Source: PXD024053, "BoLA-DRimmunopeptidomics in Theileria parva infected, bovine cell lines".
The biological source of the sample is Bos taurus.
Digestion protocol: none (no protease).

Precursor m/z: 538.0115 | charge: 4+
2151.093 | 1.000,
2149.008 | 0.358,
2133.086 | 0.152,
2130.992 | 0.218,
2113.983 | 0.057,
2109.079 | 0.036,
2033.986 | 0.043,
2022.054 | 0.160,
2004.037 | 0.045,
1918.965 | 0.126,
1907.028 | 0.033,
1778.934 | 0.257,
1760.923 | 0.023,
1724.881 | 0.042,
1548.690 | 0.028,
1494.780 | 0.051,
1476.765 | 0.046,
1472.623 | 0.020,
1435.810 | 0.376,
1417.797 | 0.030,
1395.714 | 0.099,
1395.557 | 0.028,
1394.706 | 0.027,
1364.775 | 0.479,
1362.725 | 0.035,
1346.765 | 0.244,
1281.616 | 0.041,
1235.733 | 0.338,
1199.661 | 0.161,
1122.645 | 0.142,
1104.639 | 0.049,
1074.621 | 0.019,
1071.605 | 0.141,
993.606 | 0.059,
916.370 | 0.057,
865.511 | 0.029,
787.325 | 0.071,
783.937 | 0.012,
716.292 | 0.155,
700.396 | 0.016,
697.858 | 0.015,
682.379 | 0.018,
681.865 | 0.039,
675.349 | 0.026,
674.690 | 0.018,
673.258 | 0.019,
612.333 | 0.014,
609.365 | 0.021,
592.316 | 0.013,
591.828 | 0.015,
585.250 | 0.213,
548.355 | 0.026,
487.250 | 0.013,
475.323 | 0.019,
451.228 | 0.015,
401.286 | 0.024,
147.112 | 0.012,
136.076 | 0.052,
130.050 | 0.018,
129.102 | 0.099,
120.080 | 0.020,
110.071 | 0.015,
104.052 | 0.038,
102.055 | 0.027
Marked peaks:
401.286  y3 +LLR
548.355  y4 +F
1071.605  y8
1199.661  y9 +Q
1362.725  y10 +Y
681.865  y10²⁺
1476.765  y11 +N
1724.881  y13 +TF
1918.965  y15 +GH
2033.986  y16 +D
673.258  b6
1472.623  b12
2149.008  prec
102.055  immonium E
110.071  immonium H
120.080  immonium F
136.076  immonium Y
Top hit: DDGHTFNYQTRHEFLLR (confidence 0.90)
PTMs: none
Formula: C95H137N29O29
Theoretical neutral mass: 2148.0137 Da
Error: +1.5 ppm
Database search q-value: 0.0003
Taxon: Bos taurus